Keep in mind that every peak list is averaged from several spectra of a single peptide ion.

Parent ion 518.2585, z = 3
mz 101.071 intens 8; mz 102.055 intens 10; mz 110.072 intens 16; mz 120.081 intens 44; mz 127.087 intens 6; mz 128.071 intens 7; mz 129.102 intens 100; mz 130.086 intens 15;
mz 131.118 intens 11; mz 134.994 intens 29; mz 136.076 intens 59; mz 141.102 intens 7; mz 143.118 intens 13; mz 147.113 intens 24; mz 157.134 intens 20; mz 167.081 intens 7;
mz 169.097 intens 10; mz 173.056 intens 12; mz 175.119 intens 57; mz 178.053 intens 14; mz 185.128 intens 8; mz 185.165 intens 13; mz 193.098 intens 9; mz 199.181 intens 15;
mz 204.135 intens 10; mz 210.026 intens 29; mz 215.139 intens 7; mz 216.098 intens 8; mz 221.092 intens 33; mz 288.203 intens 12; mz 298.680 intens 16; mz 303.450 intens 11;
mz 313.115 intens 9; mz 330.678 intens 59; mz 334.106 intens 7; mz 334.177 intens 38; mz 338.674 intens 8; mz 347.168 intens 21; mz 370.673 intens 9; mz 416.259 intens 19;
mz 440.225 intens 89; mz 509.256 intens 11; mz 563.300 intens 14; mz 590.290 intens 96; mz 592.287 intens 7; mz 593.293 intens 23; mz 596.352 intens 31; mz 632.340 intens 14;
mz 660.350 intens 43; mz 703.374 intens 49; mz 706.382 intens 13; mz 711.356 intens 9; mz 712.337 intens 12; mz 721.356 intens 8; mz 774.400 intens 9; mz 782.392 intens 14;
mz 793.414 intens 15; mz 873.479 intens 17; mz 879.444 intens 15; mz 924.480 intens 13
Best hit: FKGLGEM(ox)NPM(ox)QLR (very strong, 99%)
PTMs: oxidation on M7 and oxidation on M10 | Elemental formula: C66H109N19O20S2 | Calculated mass: 1551.7538 Da | Matched intensity: 26% | Bonds covered: 7 of 12 | From protein: DNA topoisomerase 4 subunit B (parE, P20083) | Protein positions: 563-575 | Species: Escherichia coli | Order not fixed by the main ion series: F1-E6
Marked peaks: y1 = 175.12, y2 = 288.20, y3 = 416.26, y4 = 563.30, y5 = 660.35, y5²⁺ = 330.68, y6 = 774.40, b6 = 632.34, y5-CH4SO = 596.35, y5-CH4SO²⁺ = 298.68, int(GEM(ox)) = 334.11, Imm-Q = 101.07, Imm-E = 102.06, Imm-F = 120.08

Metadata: The biological material was derived from Escherichia coli. The technique used to fragment the peptides was HCD.